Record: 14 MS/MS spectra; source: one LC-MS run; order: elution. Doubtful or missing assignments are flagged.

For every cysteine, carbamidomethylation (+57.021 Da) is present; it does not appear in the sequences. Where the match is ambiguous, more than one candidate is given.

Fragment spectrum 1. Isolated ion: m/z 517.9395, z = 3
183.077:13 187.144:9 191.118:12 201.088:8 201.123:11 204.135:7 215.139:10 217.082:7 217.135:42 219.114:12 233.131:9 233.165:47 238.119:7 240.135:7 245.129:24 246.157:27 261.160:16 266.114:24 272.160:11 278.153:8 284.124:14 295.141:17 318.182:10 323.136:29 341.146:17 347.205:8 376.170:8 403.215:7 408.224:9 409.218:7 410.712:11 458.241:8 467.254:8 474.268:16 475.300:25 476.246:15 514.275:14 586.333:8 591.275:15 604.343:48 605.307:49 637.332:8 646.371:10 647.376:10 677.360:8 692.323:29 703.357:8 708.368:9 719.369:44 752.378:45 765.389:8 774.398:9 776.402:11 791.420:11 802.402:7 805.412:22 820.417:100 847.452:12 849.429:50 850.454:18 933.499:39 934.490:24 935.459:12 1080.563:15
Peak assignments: {"b2-18": 183.077, "b2": 201.088, "TGL internal": 272.160, "b3-18": 284.124, "GLF internal": 318.182, "b4-18": 341.146, "y7(2+)": 410.712, "y8(2+)": 467.254, "y4": 475.300, "y5-18": 586.333, "y5": 604.343, "b13(2+)": 703.357, "y6": 719.369, "p(2+)": 776.402, "y7-18": 802.402, "y7": 820.417, "y8": 933.499, "y9": 1080.563}
Peptide call: EATGLFLTDETARK - firm
Modified residues: none; Calculated monoisotopic mass: 1550.7940 Da; Mass error: +1.7 ppm; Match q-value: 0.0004; Residues the ladder does not order: E1-A2, T3-L5, T11-R13

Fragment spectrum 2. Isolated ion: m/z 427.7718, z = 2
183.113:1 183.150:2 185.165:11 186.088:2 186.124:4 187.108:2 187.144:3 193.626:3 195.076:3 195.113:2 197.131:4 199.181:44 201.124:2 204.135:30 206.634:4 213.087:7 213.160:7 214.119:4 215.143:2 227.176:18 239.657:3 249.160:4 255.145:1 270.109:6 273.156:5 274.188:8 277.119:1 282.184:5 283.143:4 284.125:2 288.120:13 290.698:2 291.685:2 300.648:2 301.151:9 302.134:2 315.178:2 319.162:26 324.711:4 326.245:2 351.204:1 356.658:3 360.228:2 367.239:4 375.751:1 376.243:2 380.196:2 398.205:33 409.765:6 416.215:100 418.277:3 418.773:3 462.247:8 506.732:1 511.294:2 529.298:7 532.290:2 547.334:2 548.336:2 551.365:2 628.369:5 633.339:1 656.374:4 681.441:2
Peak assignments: {"IV-28 internal": 185.165, "y2-18": 186.124, "y2-17": 187.108, "a2": 199.181, "y2": 204.135, "PN(+0.98) internal": 213.087, "IV internal": 213.160, "b2": 227.176, "PN(+0.98)G internal": 270.109, "y3-18": 301.151, "y3-17": 302.134, "y3": 319.162, "b3": 326.245, "y4-18": 398.205, "y4": 416.215, "y5": 529.298, "y6": 628.369}
Peptide call: IIVIPN(+0.98)GK - firm
Modified residues: deamidation on N6; Calculated monoisotopic mass: 853.5273 Da; Mass error: +2.0 ppm; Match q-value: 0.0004; Residues the ladder does not order: G7-K8

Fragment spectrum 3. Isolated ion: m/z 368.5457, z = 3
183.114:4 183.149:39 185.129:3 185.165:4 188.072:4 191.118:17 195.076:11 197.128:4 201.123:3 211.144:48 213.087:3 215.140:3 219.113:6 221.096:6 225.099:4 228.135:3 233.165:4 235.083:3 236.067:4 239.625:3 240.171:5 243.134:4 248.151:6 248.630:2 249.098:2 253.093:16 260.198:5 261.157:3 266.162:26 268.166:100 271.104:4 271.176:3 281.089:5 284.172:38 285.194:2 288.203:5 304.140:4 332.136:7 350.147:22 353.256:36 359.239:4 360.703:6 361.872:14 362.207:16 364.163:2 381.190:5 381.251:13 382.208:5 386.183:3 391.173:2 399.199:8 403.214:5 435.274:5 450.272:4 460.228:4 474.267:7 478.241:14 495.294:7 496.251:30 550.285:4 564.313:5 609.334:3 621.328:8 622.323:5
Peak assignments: {"a2": 183.149, "b2": 211.144, "PD internal": 213.087, "DH-28 internal": 225.099, "IN internal": 228.135, "y4-18(2+)": 239.625, "a3": 240.171, "y4(2+)": 248.630, "DH internal": 253.093, "y2-18": 266.162, "b3": 268.166, "y2": 284.172, "PDH internal": 350.147, "a4": 353.256, "y3-18": 381.190, "b4": 381.251, "y3": 399.199, "y4-18": 478.241, "b5": 495.294, "y4": 496.251, "y5": 609.334}
Peptide call: (+26.02)-IAGINIPDHK - good
Modified residues: an acetaldehyde adduct on the N-terminus; Calculated monoisotopic mass: 1102.6135 Da; Mass error: +1.6 ppm; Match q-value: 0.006; Residues the ladder does not order: I1-A2, H9-K10

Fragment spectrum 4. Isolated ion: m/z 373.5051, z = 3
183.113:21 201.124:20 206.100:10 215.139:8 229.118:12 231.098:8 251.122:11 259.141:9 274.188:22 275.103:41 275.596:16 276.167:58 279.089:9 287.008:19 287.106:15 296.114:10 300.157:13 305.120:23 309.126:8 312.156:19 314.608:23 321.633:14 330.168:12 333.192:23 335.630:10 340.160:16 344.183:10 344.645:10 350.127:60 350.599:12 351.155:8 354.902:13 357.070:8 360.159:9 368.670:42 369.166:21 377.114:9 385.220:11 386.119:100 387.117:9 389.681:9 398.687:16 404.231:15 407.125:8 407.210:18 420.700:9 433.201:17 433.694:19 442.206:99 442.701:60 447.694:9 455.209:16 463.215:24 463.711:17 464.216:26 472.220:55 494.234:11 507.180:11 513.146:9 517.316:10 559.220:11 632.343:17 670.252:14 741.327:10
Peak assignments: no ion series assigned
Peptide call: no confident match

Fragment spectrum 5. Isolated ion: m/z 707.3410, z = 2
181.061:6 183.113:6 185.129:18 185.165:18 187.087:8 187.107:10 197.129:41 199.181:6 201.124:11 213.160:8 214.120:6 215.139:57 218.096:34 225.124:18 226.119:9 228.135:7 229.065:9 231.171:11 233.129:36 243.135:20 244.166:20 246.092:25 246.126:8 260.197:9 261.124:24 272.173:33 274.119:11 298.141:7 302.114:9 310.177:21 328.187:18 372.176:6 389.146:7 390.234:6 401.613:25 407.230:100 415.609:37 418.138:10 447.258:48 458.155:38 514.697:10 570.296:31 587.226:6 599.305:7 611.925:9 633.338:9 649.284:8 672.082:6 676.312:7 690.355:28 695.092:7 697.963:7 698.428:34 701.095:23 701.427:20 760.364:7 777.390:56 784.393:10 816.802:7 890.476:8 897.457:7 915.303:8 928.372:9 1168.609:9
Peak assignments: {"a2": 218.096, "b2-17": 229.065, "b2": 246.092, "y2": 310.177, "DVI internal": 328.187, "y3": 407.230, "b4": 418.138, "y4": 570.296, "y6": 784.393, "y10": 1168.609}
Peptide call: NMGDVIDVYPYK - firm
Modified residues: none; Calculated monoisotopic mass: 1412.6646 Da; Mass error: +2.0 ppm; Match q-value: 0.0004; Residues the ladder does not order: N1-M2, G3-D4, V5-I6, D7-V8, Y11-K12

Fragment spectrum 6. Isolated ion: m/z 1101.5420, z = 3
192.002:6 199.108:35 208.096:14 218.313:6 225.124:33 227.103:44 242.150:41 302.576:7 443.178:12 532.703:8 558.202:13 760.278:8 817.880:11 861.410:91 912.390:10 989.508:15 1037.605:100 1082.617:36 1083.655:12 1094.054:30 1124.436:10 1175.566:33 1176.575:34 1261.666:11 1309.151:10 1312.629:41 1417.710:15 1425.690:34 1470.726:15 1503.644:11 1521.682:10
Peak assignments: {"PE-28 internal": 199.108, "b2-17": 225.124, "PE internal": 227.103, "b2": 242.150, "PETD internal": 443.178, "PETDD internal": 558.202, "y7": 861.410, "y8": 989.508, "y19(2+)": 1094.054, "y10": 1175.566, "y10 13C": 1176.575, "y23(2+)": 1309.151, "y11": 1312.629, "y12": 1425.690}
Peptide call: IQPETDDDSIGGHFLHLLHGEKPSQSWEK as its M+2 isotope - good
Modified residues: none; Calculated monoisotopic mass: 3299.5847 Da; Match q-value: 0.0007; Residues the ladder does not order: I1-Q2, P3-D6, D7-I10, G11-L17, G20-E21, P23-K29

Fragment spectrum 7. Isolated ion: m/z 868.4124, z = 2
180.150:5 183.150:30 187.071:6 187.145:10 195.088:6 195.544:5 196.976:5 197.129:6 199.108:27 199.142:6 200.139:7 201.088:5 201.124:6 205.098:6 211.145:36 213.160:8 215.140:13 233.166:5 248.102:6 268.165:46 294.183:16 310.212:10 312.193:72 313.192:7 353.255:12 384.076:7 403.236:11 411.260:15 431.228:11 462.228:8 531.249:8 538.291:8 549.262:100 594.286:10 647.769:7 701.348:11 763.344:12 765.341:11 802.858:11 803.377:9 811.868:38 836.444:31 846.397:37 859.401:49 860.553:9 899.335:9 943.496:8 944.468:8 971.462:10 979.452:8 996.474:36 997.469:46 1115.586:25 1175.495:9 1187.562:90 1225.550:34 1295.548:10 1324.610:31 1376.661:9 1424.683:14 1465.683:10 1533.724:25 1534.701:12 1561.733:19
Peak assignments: {"a2": 183.150, "GE internal": 187.071, "b2": 211.145, "b3": 268.165, "PGLY internal": 431.228, "y4": 462.228, "y5-18": 531.249, "y5": 549.262, "y13(2+)": 763.344, "y7": 765.341, "y14-18(2+)": 802.858, "y14(2+)": 811.868, "p-18(2+)": 859.401, "y8-17": 899.335, "y10-17": 1175.495, "b10": 1187.562, "b14": 1561.733}
Peptide call: LPGLYYIETDSTGER + a sodium ion in place of a proton (+21.982 Da) (site open) - good

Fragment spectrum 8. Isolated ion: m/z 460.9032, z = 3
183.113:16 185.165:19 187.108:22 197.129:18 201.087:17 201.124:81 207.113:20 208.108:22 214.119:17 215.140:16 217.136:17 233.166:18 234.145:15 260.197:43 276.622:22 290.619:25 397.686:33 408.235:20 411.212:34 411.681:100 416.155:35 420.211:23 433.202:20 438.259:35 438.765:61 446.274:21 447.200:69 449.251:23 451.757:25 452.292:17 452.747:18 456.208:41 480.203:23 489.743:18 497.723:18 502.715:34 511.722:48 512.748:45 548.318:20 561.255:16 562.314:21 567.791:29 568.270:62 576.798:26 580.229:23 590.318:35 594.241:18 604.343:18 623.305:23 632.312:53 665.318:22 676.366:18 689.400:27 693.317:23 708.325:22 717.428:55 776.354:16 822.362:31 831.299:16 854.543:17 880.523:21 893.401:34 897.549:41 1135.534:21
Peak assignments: {"a2": 201.124, "y2": 260.197, "y10-18(2+)": 567.791, "y10(2+)": 576.798, "b5": 580.229, "y11-18(2+)": 632.312, "a6": 665.318, "b6": 693.317, "b7": 822.362}
Peptide call: VEALEIEVAELK plus a calcium ion in place of two protons (+37.947 Da), site not determined - speculative

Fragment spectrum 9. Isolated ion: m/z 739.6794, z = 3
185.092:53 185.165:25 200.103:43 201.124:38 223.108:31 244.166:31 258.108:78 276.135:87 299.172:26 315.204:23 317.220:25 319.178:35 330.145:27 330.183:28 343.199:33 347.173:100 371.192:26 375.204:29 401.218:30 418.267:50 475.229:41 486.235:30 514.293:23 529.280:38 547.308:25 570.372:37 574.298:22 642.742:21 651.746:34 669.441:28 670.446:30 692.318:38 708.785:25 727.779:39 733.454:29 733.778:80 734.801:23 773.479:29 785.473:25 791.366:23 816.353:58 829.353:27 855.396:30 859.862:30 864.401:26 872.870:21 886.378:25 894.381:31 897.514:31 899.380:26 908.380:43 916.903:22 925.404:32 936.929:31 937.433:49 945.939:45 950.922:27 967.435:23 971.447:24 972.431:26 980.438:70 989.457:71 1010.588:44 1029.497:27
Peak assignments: {"y4-17(2+)": 201.124, "y3": 317.220, "QEL internal": 371.192, "y4": 418.267, "y5": 547.308, "y18(3+)": 692.318, "y7": 773.479, "y15-18(2+)": 855.396, "y15(2+)": 864.401, "y16-18(2+)": 936.929, "y16-17(2+)": 937.433, "y16(2+)": 945.939, "y17-18(2+)": 980.438, "y17(2+)": 989.457}
Peptide call: AAPSYEELSNSQELLETGIK plus a calcium ion in place of two protons (+37.947 Da), site not determined - tentative

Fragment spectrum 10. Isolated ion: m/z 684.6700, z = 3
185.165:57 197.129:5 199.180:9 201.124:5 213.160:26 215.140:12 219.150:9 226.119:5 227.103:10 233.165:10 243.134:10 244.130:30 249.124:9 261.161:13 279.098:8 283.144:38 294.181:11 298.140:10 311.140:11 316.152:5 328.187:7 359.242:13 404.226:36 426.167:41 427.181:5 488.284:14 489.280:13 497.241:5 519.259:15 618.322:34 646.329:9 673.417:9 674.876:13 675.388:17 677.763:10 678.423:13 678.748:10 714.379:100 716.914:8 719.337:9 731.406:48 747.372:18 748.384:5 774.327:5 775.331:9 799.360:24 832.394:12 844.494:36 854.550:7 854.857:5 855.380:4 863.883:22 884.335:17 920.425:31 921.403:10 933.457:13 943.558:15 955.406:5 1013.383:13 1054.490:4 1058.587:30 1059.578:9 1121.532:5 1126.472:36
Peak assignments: {"a2": 185.165, "b2": 213.160, "y3": 359.242, "PEEA internal": 427.181, "y4": 488.284, "y6": 714.379, "b6-18": 719.337, "y14(2+)": 799.360, "y15(2+)": 863.883, "y16(2+)": 920.425}
Peptide call: LVIEMETNGTIDPEEAIR + a sodium ion in place of a proton (+21.982 Da) (site open) - tentative

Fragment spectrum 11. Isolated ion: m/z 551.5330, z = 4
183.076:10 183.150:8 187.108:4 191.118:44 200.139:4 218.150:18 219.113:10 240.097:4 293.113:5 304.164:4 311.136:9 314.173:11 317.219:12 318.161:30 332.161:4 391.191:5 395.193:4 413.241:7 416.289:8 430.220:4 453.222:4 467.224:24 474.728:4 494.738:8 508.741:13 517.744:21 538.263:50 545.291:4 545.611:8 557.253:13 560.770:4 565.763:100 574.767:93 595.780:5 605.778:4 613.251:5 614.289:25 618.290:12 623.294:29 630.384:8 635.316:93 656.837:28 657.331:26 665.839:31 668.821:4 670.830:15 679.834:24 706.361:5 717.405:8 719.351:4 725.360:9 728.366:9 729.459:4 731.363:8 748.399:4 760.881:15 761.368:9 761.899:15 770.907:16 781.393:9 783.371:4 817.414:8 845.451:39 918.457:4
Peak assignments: {"b2-18": 183.076, "y2": 304.164, "b3-18": 311.136, "y5(2+)": 318.161, "PAY internal": 332.161, "y3": 467.224, "y4": 538.263, "y5-17": 618.290, "y5": 635.316, "y11(2+)": 668.821, "y12(2+)": 725.360, "y6-17": 731.363, "y6": 748.399, "y13(2+)": 760.881, "y14(2+)": 817.414, "y7": 845.451}
Peptide call: EAQQLLALENPLPLPAYER plus a calcium ion in place of two protons (+37.947 Da), site not determined - good

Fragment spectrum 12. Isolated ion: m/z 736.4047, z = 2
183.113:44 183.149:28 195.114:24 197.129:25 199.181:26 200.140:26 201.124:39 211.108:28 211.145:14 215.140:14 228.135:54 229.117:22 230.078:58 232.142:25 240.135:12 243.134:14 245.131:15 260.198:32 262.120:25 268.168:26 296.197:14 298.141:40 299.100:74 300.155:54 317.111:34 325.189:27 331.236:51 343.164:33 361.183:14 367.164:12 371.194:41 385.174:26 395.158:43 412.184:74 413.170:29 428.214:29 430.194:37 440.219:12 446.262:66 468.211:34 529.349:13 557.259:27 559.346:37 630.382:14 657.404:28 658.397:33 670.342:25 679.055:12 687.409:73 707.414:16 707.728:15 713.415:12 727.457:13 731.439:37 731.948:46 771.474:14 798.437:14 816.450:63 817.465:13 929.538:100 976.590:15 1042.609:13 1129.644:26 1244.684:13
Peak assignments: {"a2": 200.140, "b2-17": 211.108, "b2": 228.135, "y2": 260.198, "NDS-18 internal": 299.100, "LEG internal": 300.155, "NDS internal": 317.111, "y3": 331.236, "b3": 343.164, "LEGA internal": 371.194, "b4-18": 412.184, "b4-17": 413.170, "b4": 430.194, "y4": 446.262, "y5": 559.346, "y6": 630.382, "y7": 687.409, "y8-18": 798.437, "y8": 816.450, "y9": 929.538, "y10": 1042.609, "y11": 1129.644, "y12": 1244.684}
Peptide call: INDSLLEGAIDALK - firm
Modified residues: none; Calculated monoisotopic mass: 1470.7930 Da; Mass error: +1.3 ppm; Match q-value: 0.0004; Residues the ladder does not order: I1-N2, L13-K14

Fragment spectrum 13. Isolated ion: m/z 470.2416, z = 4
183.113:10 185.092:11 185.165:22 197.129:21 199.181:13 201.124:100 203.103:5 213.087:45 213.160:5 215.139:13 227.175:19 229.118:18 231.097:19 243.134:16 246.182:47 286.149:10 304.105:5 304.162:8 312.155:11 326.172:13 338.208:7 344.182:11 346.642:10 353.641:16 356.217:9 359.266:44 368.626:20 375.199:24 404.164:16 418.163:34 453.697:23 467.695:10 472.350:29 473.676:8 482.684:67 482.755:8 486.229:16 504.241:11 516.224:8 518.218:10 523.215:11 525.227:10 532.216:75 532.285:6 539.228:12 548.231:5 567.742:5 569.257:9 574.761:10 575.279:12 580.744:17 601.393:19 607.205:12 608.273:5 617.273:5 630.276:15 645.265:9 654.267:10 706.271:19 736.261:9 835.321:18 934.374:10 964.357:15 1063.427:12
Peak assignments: {"b2": 197.129, "y2": 246.182, "b3": 312.155, "PDI internal": 326.172, "EIL-18 internal": 338.208, "EIT internal": 344.182, "EIL internal": 356.217, "y3": 359.266, "y4": 472.350, "y5": 601.393, "PDIGAD(+37.95) internal": 607.205, "b7": 706.271, "b8": 835.321, "b10": 1063.427}
Peptide call: VPDIGADEVEITEILVK, carrying a calcium ion in place of two protons (+37.947 Da) at an undetermined site - good

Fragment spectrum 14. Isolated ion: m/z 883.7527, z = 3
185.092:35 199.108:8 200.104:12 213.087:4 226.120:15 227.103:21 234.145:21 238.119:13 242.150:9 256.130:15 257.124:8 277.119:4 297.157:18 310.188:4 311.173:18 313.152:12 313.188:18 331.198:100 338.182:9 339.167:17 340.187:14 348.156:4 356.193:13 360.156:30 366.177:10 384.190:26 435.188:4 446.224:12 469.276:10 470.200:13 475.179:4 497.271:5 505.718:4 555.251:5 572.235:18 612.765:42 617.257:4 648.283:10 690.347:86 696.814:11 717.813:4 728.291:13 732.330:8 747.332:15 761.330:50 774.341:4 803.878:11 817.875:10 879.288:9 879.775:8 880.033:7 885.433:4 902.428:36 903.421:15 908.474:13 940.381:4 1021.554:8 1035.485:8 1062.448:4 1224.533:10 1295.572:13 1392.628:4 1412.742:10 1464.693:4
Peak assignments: no ion series assigned
Peptide call: none found

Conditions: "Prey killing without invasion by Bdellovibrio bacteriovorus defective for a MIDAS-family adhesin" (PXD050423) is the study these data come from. Experimental condition: organism: Escherichia coli prey with Bdellovibrio bacteriovorus predator; strain: B. bacteriovorus HD100 Δbd0875 on E. coli S17-1; material: empty bdelloplasts enriched by Percoll gradient; genotype: predator deletion of bd0875 (MIDAS adhesin). The peptides come from proteins digested with trypsin. Fragmentation: HCD; instrument: Q Exactive.